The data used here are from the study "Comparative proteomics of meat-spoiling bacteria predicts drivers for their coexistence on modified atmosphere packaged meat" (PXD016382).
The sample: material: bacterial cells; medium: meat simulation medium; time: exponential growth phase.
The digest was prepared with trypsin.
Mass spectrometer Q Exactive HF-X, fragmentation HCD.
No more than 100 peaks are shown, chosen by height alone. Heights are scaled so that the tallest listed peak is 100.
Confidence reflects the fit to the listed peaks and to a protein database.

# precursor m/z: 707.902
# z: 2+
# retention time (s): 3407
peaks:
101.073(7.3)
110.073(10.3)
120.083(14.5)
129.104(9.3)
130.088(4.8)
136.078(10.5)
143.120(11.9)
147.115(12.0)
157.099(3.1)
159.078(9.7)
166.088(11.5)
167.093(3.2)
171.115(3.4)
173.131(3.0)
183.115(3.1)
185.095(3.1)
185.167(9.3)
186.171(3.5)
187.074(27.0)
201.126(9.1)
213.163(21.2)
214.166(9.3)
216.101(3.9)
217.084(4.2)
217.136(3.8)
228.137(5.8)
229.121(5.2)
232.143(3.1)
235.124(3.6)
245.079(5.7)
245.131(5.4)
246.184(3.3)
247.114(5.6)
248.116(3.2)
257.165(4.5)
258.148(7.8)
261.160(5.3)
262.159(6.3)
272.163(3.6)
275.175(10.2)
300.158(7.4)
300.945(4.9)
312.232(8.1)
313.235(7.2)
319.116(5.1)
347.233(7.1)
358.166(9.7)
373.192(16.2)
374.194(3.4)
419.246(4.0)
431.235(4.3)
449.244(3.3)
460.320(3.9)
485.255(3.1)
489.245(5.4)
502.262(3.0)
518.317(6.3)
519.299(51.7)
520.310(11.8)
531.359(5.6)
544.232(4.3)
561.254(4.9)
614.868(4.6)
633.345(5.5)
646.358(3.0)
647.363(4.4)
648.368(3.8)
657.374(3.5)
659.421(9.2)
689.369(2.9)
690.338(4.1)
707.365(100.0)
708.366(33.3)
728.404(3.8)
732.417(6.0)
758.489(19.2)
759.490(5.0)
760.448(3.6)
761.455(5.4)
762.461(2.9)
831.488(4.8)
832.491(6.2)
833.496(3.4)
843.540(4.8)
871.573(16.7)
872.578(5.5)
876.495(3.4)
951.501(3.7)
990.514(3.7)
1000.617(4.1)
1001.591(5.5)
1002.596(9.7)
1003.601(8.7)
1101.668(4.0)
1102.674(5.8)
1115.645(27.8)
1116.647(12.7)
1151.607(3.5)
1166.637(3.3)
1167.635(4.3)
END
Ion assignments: imm(Q) 101.07 | y1-H2O 129.10 | y1-NH3 130.09 | y1 147.12 | a2 159.08 | b2 187.07 | y2 246.18 | a3 272.16 | b3 300.16 | y3 347.23 | internal LN[Deamidated]E 358.17 | y4 460.32 | y5 531.36 | b5 544.23 | y11(2+) 614.87 | y6 659.42 | y7 758.49 | y7 13C 759.49 | y8 871.57 | y8 13C 872.58 | y9 1000.62 | y10 1115.65 | y10 13C 1116.65 | b11-H2O 1151.61
First choice: DALN[Deamidated]EIVQALTVK
Estimated confidence: high
PTMs: deamidation on N4
Chemical formula: C62H107N15O22
Monoisotopic mass: 1413.7715 Da
Bond coverage: 11 of 12
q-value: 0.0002
Order not shown by the fragments: D1-A2